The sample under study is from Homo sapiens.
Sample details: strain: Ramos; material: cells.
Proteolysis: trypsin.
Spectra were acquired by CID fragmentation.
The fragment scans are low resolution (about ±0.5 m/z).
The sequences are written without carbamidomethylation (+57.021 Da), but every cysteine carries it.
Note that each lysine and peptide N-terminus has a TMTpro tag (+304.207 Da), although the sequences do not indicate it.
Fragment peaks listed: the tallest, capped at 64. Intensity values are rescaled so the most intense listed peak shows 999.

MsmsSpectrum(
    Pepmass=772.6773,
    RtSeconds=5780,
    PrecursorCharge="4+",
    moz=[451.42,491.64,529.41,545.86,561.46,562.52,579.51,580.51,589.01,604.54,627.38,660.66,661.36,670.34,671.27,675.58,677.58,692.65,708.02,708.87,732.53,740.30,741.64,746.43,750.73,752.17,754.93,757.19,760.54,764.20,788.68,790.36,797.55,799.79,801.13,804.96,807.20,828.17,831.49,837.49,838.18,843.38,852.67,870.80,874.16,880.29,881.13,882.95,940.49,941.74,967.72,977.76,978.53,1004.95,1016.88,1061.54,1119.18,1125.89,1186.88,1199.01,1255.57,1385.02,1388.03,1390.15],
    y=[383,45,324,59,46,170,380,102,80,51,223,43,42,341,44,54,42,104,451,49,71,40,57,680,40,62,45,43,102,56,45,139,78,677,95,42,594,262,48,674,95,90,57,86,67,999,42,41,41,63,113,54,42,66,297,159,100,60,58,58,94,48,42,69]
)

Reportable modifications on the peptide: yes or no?
No, none.

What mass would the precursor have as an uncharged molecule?
3086.680 Da, the result of (m/z minus 1.00728) times 4.

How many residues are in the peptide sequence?
Number of residues: 17.

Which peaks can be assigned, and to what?
m/z 451.42: y1
m/z 529.41: b2-H2O
m/z 561.46: y2-H2O
m/z 562.52: y2-NH3
m/z 579.51: y2
m/z 580.51: y2 iso1
m/z 589.01: b9³⁺
m/z 627.38: b10³⁺
m/z 660.66: b3
m/z 670.34: b11³⁺
m/z 675.58: y3-NH3
m/z 692.65: y3
m/z 708.02: b12³⁺
m/z 746.43: b13³⁺
m/z 799.79: b14³⁺
m/z 837.49: b15³⁺
m/z 852.67: y4
m/z 880.29: b16³⁺
m/z 967.72: y5
m/z 1004.95: b11²⁺
m/z 1061.54: b12²⁺
m/z 1199.01: b14²⁺
m/z 1255.57: b15²⁺

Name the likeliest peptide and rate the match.
* LELLHKEYEDEIDCLQK | very strong, 99%